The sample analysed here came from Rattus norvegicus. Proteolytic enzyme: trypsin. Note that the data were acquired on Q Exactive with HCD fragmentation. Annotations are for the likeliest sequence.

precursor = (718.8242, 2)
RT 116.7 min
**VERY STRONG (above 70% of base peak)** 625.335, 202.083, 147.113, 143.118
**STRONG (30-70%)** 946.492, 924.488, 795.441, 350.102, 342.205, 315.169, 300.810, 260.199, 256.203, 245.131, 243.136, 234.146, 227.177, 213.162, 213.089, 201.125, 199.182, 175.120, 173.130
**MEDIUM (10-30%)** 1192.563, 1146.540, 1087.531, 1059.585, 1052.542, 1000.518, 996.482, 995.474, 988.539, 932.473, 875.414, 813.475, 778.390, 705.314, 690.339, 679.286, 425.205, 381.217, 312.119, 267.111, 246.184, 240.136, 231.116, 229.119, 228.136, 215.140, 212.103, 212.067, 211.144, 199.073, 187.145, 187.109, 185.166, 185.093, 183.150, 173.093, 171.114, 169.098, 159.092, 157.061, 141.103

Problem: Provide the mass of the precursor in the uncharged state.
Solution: The value is 1435.634 Da, the product of (m/z − 1.00728) and 2.

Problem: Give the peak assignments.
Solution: y5 625.335; y1 147.113; y7 795.441; y2 234.146; b3 350.102; y8 924.488; y3 381.217; y9 1087.531

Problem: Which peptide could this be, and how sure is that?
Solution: SDM(+15.99)YEGLPFFSK - secure